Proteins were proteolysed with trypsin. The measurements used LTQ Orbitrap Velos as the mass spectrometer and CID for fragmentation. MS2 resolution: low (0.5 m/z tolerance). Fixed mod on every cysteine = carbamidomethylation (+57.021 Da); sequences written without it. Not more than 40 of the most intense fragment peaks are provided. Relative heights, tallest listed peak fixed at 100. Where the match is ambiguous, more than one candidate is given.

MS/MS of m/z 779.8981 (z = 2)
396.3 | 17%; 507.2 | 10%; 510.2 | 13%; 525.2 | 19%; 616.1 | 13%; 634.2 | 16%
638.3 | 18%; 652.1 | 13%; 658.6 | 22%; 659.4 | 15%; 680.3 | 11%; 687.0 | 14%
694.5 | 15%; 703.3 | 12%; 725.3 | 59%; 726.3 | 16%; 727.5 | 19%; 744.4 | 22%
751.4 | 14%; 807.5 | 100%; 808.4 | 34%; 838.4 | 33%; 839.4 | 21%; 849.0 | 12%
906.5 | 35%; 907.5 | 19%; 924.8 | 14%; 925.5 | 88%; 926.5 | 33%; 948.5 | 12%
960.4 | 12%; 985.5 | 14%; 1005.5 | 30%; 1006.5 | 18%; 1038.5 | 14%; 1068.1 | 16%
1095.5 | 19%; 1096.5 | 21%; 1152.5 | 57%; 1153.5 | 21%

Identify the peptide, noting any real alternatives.
DAGYGGLSLSIEGPSK[+8.0142]
P(correct): 99%

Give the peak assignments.
y4 (396.3), y5-H2O (507.2), y5 (525.2), b7 (634.2), y6 (638.3), y13²⁺ (658.6), y14²⁺ (687.0), b8-H2O (703.3), y7 (725.3), y7 13C (726.3), y8 (838.4), y8 13C (839.4), y9 (925.5), y9 13C (926.5), y10 (1038.5), y11 (1095.5), y12 (1152.5), y12 13C (1153.5)

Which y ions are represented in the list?
y4, y5, y6, y7, y8, y9, y10, y11, y12, y13 and y14.

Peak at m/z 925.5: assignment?
The m/z 925.5 peak is y9, meaning the last 9 residues (SLSIEGPSK), charge 1+.

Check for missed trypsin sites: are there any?
No.